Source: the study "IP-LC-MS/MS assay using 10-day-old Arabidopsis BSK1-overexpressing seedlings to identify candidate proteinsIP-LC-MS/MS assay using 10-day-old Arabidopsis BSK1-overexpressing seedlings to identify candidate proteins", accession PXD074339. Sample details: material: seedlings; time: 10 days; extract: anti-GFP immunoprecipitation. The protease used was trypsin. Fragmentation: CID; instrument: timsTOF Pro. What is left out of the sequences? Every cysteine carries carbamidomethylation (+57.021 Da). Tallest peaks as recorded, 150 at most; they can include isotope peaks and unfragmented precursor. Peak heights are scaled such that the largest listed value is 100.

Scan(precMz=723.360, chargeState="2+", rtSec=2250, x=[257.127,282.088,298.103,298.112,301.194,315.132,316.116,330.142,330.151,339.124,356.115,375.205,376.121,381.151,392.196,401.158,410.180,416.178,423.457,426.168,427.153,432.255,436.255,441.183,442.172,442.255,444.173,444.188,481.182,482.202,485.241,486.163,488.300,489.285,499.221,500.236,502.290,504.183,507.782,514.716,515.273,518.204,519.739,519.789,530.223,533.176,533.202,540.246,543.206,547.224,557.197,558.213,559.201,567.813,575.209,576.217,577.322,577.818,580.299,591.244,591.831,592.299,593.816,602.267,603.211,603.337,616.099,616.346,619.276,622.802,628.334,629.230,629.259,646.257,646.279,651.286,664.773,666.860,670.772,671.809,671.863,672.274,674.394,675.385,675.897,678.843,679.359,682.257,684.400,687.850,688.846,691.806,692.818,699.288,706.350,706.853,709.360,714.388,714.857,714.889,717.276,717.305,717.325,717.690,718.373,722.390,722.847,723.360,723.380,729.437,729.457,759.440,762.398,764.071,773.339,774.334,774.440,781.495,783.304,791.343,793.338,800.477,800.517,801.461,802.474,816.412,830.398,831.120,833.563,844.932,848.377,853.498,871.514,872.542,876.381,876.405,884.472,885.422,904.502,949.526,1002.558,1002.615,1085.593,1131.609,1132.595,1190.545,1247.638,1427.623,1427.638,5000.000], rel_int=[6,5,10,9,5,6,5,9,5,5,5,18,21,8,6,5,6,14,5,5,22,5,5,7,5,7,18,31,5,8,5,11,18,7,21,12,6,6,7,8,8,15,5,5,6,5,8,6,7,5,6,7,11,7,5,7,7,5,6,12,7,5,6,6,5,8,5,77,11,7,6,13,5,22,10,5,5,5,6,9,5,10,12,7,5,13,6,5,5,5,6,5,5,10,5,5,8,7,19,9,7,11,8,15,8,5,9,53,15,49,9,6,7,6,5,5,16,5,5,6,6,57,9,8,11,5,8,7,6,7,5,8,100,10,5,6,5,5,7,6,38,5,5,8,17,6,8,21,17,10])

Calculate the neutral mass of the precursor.
It is 1444.705 Da, since (m/z − 1.00728) × 2 gives that value.

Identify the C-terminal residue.
R = arginine.

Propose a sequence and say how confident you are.
AQDEMAALQLEAR
Posterior probability: 0.99

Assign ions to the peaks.
b3-NH3 298.103, b3 315.132, y3 375.205, int. DEM 376.121, b4-H2O 426.168, b4-NH3 427.153, y8^2 436.255, b4 444.173, int. QDEM 504.183, b5-H2O 557.197, y5 616.346, b6-NH3 629.230, b6 646.257, y12-H2O^2 678.843, y12^2 687.850, b7-H2O 699.288, precursor-NH3^2 714.857, b7 717.276, y6 729.437, y7 800.477, b8 830.398, y8-H2O 853.498, y8 871.514, y9 1002.558, y10 1131.609

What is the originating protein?
At2g44380 (At2g44380, O64872), residues 213 to 225 (shared; other genes: 1).